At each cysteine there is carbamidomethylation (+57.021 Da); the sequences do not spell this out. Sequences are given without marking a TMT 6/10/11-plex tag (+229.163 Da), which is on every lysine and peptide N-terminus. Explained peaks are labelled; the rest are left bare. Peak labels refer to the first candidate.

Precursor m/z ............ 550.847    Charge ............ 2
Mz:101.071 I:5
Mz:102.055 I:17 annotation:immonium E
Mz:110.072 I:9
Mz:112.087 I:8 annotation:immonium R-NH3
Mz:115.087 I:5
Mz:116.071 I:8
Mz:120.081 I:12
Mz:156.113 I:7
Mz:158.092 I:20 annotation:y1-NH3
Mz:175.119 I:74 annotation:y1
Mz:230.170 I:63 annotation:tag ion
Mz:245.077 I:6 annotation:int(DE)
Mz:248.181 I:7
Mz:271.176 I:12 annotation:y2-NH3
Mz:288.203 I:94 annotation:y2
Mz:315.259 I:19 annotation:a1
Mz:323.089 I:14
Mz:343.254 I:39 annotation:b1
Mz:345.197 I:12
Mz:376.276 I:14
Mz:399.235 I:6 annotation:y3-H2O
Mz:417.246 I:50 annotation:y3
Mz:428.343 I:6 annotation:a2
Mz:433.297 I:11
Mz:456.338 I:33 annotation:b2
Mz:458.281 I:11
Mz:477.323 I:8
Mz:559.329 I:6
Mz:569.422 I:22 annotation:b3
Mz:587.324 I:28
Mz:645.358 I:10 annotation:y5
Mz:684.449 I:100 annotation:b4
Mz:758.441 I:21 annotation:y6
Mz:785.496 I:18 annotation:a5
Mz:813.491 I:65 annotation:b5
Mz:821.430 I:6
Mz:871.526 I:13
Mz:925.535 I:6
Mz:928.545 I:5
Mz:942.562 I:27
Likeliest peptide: LLLDELR
Estimated confidence: 0.95
Close rivals: IIIDELR (prob. 0.05)
PTMs: only the fixed ones
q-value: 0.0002
Observed mass: 1099.679 Da

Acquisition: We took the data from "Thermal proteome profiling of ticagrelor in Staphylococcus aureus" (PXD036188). The sample was prepared from Staphylococcus aureus. The sample: tmt mix: ticagrelor doses and temperatures (2D thermal proteome profiling). Cleavage enzyme: trypsin. The mass spectrometer was Q Exactive.